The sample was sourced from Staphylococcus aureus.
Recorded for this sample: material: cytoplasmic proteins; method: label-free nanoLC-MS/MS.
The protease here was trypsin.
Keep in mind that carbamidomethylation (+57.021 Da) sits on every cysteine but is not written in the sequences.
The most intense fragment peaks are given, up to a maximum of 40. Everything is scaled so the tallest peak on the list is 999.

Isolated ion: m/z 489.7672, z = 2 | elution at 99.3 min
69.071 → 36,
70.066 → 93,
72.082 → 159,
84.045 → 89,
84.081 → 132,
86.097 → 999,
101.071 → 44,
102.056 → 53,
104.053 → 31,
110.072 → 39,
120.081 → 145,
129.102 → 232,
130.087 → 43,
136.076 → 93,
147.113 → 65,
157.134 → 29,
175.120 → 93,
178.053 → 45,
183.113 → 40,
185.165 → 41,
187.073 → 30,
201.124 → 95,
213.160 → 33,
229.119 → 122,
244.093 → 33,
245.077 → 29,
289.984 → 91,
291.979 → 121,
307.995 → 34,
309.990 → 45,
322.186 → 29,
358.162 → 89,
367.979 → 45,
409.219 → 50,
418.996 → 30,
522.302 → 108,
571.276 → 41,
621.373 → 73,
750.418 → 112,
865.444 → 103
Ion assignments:
175.12: y1 +R
322.19: y2 +F
409.22: y3 +S
522.30: y4 +L
621.37: y5 +V
750.42: y6 +E
865.44: y7 +D
229.12: b2 +ID
358.16: b3 +E
201.12: a2
185.17: int VL-CO
213.16: int VL
245.08: int DE
72.08: imm V
84.05: imm E-H2O
86.10: imm L/I
102.06: imm E
120.08: imm F
Candidate: IDEVLSFR - very strong
Error: +1.7 ppm | Share of listed intensity explained: 64% | Backbone bonds with an ion: 7 of 7